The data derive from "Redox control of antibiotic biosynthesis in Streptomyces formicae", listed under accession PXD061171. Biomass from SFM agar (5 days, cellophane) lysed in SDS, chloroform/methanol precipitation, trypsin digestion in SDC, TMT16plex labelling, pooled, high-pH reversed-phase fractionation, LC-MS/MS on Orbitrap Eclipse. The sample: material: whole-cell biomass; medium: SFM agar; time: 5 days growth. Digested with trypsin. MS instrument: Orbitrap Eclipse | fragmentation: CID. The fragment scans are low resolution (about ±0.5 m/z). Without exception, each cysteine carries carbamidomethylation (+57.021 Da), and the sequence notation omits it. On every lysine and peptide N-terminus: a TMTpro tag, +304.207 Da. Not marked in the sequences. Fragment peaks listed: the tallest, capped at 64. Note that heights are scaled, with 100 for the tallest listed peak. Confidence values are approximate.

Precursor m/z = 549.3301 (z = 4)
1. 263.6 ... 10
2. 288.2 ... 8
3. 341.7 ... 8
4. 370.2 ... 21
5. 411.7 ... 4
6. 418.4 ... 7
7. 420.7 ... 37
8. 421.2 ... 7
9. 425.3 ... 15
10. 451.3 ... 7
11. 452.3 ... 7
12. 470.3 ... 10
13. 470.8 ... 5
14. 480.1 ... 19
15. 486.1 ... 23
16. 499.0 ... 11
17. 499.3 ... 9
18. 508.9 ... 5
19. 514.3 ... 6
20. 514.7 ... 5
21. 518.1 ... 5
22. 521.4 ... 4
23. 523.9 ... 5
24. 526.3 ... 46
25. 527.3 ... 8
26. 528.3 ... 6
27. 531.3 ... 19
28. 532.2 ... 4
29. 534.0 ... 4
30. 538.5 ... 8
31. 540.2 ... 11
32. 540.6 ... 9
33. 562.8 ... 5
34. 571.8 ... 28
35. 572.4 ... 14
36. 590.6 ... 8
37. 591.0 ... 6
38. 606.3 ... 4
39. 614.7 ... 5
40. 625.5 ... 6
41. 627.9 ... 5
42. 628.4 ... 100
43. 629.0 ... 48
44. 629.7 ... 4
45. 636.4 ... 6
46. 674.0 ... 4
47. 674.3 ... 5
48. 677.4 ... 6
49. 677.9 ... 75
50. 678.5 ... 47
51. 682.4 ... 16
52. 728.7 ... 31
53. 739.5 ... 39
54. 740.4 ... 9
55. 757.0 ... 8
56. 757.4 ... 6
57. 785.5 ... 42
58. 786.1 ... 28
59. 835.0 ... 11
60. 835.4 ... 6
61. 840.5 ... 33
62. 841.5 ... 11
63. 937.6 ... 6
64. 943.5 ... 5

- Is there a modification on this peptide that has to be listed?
  None.

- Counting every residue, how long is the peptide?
  Length: 18 residues.

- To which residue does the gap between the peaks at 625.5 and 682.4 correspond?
  Gap of 56.9 observed, consistent with residue mass 57.0 for glycine (G).

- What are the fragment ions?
  288.2 -> y2 +LR, 425.3 -> y3 +H, 526.3 -> y4 +T, 263.6 -> y4++, 625.5 -> y5 +V, 682.4 -> y6 +G, 341.7 -> y6++, 739.5 -> y7 +G, 370.2 -> y7++, 840.5 -> y8 +T, 420.7 -> y8++, 470.3 -> y9++ +V, 418.4 -> b1 +L, 531.3 -> b2 +L, 521.4 -> b7++, 571.8 -> b8++ +T, 628.4 -> b9++ +I, 677.9 -> b10++ +V, 728.7 -> b11++ +T, 757.0 -> b12++ +G, 785.5 -> b13++ +G, 835.0 -> b14++ +V, 527.3 -> y4 13C, 532.2 -> b2 13C, 740.4 -> y7 13C, 841.5 -> y8 13C

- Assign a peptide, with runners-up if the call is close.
  1) LLGARPETIVTGGVTHLR	0.99

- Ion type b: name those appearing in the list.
  b1, b2, b7, b8, b9, b10, b11, b12, b13 and b14.

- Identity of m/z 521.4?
  The signal at m/z 521.4 is annotated b7++: the first 7 residues (LLGARPE), charge 2+.

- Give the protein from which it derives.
  Putative peptidase (KY5_7738, A0A291QML6), residues 51 to 68.

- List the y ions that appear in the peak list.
  y2, y3, y4, y5, y6, y7, y8 and y9.